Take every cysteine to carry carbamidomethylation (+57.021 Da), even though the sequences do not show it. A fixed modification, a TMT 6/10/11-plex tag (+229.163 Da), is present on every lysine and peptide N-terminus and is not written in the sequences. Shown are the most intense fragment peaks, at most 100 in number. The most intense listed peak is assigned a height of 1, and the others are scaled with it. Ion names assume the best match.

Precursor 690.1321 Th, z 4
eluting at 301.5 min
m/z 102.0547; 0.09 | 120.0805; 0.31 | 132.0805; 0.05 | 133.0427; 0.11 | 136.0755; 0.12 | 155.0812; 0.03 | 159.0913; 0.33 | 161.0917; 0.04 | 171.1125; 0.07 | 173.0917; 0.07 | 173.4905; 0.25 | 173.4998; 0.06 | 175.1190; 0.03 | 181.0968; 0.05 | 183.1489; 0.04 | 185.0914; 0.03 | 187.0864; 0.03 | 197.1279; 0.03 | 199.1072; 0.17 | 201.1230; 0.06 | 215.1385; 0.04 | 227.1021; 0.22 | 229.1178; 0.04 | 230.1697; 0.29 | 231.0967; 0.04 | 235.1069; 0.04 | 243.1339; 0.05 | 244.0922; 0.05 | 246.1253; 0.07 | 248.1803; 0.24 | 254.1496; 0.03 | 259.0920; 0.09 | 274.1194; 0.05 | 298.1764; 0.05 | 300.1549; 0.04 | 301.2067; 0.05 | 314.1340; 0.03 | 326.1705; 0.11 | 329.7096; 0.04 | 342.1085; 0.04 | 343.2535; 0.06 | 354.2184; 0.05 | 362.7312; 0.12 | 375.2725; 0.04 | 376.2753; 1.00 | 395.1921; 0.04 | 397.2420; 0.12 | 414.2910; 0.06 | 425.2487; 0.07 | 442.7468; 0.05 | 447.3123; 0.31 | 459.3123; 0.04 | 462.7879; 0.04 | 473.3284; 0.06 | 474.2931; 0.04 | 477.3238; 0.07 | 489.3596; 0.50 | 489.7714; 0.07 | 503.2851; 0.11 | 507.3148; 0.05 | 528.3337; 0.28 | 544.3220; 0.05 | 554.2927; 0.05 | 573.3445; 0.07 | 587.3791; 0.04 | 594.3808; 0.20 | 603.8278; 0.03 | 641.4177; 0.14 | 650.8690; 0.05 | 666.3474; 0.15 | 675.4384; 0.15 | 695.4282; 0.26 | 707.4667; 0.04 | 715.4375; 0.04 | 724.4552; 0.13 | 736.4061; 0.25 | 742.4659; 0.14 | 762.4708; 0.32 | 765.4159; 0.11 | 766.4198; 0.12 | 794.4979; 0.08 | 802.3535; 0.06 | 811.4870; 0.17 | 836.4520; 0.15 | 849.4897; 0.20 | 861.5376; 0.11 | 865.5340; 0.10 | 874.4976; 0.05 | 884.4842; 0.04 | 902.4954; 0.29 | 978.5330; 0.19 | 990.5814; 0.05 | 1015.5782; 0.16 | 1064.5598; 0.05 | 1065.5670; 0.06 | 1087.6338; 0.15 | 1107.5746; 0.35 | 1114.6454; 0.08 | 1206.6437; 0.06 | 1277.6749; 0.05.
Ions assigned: 376.28 = y1; 489.36 = y2; 675.44 = y3; 762.47 = y4; 861.54 = y5; 990.58 = y6; 1087.63 = y7; 544.32 = y7^2; 301.21 = b1; 414.29 = b2; 528.33 = b3; 641.42 = b4; 742.47 = b5; 902.50 = b6; 1015.58 = b7; 1114.65 = b8; 329.71 = y3-NH3^2; 724.46 = b5-H2O; 884.48 = b6-H2O; 874.50 = a6; 314.13 = internal-DPT; 326.17 = internal-PEV; 102.05 = imm(E); 133.04 = imm(C(cam)); 159.09 = imm(W); 230.17 = tag ion
Peptide call: ALNLTCIVWGDPTPEVSWLK [0.99]
Mods: only the fixed ones
Monoisotopic mass: 2756.4977 Da
Mass error: +0.6 ppm
Explained intensity: 41%
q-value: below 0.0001
Residues the ladder does not order: W9-T13

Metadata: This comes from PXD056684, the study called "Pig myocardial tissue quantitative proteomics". Source organism: Sus scrofa domesticus. Conditions of this sample: strain: Large White; material: myocardial tissue. The proteins had been digested by trypsin. Acquisition details: instrument Orbitrap Fusion, fragmentation HCD.